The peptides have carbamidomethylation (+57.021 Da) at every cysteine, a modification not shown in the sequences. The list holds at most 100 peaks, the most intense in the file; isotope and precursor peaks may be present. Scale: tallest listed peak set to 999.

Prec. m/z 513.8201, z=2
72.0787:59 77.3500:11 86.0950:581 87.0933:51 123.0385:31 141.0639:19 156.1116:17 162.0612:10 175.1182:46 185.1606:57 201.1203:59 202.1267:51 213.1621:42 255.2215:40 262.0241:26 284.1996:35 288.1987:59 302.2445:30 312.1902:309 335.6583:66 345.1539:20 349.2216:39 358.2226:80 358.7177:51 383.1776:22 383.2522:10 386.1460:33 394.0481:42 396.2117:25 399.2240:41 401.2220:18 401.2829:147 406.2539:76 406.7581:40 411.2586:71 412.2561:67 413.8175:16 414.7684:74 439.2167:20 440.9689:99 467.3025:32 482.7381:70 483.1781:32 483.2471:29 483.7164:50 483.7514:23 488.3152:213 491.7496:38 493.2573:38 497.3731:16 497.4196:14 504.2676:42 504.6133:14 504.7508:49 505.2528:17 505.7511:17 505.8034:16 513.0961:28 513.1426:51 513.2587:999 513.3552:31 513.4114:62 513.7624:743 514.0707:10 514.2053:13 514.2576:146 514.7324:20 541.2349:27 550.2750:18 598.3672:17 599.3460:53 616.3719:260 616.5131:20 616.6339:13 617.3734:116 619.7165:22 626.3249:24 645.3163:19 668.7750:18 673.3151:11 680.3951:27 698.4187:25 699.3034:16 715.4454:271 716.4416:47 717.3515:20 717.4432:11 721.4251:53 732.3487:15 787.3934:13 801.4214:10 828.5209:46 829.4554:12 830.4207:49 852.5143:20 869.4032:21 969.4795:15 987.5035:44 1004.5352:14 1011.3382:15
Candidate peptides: {"(fo)-GLIVQSLLR": 0.90}
Modifications: formylation on the N-terminus
Molecular formula: C46H83N13O13
Monoisotopic mass: 1025.6233 Da
Precursor mass error: +2.3 ppm
Backbone bonds with an ion: 7 of 8
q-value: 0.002
Stretches of unproven order: G1-L2
Peak assignments: imm(V) (72.08), imm(L/I) (86.10), y1 (175.12), int(SL) (201.12), a3 (284.20), y2 (288.20), b3 (312.19), y6-18^2 (349.22), y6^2 (358.22), y3 (401.28), y7-17^2 (406.25), y7-17^2 isotope (406.76), b4 (411.26), y7^2 (414.77), y4 (488.32), y5-18 (598.37), y5-17 (599.35), y5 (616.37), y5 isotope (617.37), y6-17 (698.42), y6 (715.45), b7-18 (721.43), y7 (828.52), b8 (852.51)

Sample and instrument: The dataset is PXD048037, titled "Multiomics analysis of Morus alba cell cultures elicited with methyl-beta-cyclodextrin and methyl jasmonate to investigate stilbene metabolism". The sample is from Morus alba. Experimental condition: material: suspension culture cells; extract: total protein, phenol extraction, tryptic digest. The peptides come from proteins digested with trypsin. For these measurements the instrument was 6550 iFunnel Q-TOF LC/MS and fragmentation was done by CID.